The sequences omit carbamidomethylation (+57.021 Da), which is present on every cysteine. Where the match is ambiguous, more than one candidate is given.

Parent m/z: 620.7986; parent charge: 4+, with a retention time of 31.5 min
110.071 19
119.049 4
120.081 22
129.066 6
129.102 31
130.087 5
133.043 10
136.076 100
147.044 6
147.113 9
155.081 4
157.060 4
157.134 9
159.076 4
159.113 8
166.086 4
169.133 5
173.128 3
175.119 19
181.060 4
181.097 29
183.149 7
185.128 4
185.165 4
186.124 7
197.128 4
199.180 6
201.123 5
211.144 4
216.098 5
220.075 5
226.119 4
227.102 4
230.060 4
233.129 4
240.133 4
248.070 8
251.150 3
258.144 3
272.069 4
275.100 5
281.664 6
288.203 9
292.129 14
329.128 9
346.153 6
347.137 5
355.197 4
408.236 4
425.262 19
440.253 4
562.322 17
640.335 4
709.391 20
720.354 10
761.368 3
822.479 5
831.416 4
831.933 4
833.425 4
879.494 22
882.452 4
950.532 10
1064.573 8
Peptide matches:
1. YQCSVCGKAFSQNAGLFHHLR - 0.99
Modified residues: only the fixed ones | Molecular formula: C108H162N34O30S2 | Theoretical neutral mass: 2479.1638 Da | Mass error: +0.6 ppm | Matched intensity: 64% | Precursor neutral mass: 2479.165 Da | Residues the ladder does not order: Y1-Q2, C3-F10, S11-Q12
Annotation: {"175.12": "y(1)", "288.20": "y(2)", "425.26": "y(3)", "562.32": "y(4)", "281.66": "y(4)(2+)", "709.39": "y(5)", "355.20": "y(5)(2+)", "822.48": "y(6)", "879.49": "y(7)", "440.25": "y(7)(2+)", "950.53": "y(8)", "1064.57": "y(9)", "640.34": "y(11)(2+)", "292.13": "b(2)", "408.24": "y(3)-NH3", "833.43": "y(15)-NH3(2+)", "275.10": "b(2)-NH3", "129.07": "internal AG", "186.12": "internal GK", "216.10": "internal SQ", "220.08": "internal CS-CO", "230.06": "internal CS-H2O", "248.07": "internal CS", "251.15": "internal HL", "329.13": "internal CSV-H2O", "346.15": "internal CGK", "347.14": "internal CSV", "110.07": "H immonium", "120.08": "F immonium", "133.04": "C(cam) immonium", "136.08": "Y immonium"}

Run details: Recorded for this sample: run type: standard. Frag. method: HCD. The peptides are synthetic standards.